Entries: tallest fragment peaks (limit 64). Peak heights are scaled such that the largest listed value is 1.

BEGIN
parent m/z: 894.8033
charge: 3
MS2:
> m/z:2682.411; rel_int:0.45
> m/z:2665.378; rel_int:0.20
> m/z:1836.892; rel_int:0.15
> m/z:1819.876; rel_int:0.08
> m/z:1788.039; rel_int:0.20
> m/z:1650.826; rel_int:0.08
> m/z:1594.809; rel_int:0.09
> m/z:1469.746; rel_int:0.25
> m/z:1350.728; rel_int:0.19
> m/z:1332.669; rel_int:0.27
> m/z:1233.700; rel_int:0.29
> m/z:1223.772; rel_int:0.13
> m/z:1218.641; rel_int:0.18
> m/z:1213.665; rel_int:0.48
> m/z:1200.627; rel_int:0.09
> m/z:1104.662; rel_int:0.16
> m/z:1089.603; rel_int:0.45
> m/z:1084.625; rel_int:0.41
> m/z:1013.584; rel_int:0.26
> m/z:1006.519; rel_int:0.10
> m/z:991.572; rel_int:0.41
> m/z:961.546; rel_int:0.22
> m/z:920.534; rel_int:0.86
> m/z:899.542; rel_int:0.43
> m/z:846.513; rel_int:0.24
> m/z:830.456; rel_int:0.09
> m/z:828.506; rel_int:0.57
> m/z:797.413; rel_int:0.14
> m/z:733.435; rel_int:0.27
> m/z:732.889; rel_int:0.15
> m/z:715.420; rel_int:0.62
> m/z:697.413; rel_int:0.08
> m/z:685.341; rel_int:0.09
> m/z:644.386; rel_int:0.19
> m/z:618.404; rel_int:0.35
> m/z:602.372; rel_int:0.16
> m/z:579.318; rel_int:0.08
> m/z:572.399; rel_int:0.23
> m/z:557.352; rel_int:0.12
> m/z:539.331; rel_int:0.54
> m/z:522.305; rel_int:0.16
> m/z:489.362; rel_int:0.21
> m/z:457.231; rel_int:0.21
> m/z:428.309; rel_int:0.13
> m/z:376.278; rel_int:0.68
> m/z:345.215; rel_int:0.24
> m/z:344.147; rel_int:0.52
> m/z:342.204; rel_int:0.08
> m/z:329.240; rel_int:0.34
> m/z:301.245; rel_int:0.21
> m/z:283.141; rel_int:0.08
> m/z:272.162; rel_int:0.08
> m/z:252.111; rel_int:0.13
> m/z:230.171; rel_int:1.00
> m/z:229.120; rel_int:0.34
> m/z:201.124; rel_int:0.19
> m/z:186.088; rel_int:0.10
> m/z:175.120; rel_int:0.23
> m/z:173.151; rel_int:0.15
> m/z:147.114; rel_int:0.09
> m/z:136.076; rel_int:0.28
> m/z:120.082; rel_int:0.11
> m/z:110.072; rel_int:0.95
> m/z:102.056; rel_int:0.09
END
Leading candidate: (tmt)-VVESAIANAEHNEGADIDELK(tmt)
Posterior probability: 99%
Other candidates: n/a
Calculated mass: 2681.3914 Da | Explained intensity: 67% | Cleavages seen: 20 of 20 | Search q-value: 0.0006 | Source protein: Large ribosomal subunit protein uL22 (rplV, Q0K624) | Location: 50-70 | Order not fixed by the main ion series: none
What each peak is: {"Imm-E": 102.056, "Imm-H": 110.072, "internal AN": 186.088, "internal VE-CO": 201.124, "internal VE": 229.120, "tag ion": 230.171, "internal HN": 252.111, "internal SAI": 272.162, "a1": 301.245, "b1": 329.240, "internal DID": 344.147, "y1": 376.278, "b2": 428.309, "y2": 489.362, "b3": 557.352, "y3": 618.404, "b4": 644.386, "b5-H2O": 697.413, "b5": 715.420, "b12^2": 732.889, "y4": 733.435, "b13^2": 797.413, "b6": 828.506, "y5": 846.513, "b7": 899.542, "y6": 961.546, "b8": 1013.584, "b9": 1084.625, "y8": 1089.603, "y9-H2O": 1200.627, "b10": 1213.665, "y9": 1218.641, "b11": 1350.728, "y11": 1469.746, "b14": 1650.826, "b16-NH3": 1819.876, "b16": 1836.892, "p": 2682.411}

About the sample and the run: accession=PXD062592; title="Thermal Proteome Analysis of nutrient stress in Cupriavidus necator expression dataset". Organism(s): Cupriavidus necator H16. Sample conditions: strain: H16; material: cells. Proteins were digested with trypsin. The experiment used Q Exactive as its mass spectrometer. Fragment m/z values are singly charged equivalents where a charge could be assigned, and as recorded otherwise.